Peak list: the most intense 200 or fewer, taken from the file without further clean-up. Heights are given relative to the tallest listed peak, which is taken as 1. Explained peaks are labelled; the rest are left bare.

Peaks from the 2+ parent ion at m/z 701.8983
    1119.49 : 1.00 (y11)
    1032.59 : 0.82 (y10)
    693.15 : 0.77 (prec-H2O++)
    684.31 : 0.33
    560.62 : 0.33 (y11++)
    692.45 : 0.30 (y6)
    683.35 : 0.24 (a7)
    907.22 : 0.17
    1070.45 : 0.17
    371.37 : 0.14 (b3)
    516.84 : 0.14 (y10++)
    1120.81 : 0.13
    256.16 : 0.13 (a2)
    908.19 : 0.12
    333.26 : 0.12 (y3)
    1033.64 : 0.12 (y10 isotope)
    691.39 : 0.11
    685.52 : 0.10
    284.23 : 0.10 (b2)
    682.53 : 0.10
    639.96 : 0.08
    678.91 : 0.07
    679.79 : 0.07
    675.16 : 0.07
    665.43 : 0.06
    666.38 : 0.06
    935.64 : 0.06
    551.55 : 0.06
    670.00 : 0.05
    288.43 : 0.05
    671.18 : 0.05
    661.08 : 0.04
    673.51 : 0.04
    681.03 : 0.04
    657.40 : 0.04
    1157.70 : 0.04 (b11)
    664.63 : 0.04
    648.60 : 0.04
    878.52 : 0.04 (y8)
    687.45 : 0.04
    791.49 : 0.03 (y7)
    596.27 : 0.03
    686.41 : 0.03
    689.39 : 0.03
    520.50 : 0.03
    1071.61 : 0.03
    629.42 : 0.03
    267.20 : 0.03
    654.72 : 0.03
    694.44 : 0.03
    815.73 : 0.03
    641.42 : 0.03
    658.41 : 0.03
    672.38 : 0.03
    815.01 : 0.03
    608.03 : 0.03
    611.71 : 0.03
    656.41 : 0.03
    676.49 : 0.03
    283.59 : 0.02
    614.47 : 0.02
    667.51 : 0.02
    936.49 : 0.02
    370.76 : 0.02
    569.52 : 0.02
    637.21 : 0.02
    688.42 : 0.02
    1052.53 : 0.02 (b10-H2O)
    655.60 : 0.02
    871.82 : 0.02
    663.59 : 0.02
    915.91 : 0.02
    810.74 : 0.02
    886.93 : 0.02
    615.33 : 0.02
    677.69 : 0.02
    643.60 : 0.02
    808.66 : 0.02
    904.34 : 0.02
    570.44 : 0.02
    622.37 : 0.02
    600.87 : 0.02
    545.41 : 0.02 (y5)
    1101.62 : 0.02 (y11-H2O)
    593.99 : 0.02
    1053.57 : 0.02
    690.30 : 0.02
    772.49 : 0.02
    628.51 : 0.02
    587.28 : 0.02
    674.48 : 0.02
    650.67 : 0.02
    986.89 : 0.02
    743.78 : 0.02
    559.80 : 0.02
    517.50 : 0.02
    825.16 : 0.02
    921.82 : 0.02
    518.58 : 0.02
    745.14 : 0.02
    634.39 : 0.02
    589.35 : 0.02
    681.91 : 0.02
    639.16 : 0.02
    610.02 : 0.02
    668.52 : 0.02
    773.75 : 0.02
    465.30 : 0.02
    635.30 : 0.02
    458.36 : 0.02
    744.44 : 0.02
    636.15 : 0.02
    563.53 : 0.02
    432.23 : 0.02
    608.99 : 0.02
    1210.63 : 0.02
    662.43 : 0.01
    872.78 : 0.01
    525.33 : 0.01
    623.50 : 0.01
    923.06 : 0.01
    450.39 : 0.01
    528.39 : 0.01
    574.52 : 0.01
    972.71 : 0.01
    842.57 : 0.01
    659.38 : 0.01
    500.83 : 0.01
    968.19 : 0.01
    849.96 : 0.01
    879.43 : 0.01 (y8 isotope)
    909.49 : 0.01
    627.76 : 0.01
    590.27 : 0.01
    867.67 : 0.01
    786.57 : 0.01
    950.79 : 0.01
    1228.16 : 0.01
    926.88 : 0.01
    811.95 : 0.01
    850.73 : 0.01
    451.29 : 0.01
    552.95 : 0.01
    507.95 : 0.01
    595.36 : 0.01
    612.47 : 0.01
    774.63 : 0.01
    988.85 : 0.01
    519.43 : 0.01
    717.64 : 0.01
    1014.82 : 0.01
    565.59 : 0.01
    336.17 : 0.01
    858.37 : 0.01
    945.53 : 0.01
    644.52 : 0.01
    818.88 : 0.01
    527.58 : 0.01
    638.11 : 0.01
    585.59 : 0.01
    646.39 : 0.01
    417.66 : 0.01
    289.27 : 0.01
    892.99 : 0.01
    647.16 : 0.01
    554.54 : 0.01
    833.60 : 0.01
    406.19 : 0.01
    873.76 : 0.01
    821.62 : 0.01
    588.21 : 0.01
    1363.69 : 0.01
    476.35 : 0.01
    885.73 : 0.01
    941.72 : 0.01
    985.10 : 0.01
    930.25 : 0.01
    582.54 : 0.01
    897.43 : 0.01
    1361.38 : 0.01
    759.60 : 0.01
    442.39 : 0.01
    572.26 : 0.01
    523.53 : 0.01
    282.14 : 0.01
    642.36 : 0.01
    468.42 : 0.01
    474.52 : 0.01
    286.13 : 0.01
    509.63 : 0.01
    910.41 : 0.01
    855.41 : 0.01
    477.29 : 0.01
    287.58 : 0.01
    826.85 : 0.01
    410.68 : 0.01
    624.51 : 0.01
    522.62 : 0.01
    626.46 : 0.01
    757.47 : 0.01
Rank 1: [+57.0215]-LLSPGSVM[+15.9949]LVSAR, 0.65
Measured neutral mass: 1401.782 Da

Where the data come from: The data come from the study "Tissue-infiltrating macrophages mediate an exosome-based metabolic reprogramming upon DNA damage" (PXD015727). organism=Mus musculus. The study asks how persistent DNA damage in macrophages lacking the ERCC1-XPF repair endonuclease drives extracellular vesicle secretion and systemic metabolic changes. For proteomics, conditioned serum-free media from Ercc1-deficient (Er1F/-) and control (Er1F/+) bone marrow-derived macrophages were separated by SDS-PAGE. Each lane was cut into gel slices and analysed by label-free LC-MS/MS. Protease for the digest: trypsin. Acquired on LTQ Orbitrap. Expect fragment mass errors of up to 0.5 m/z.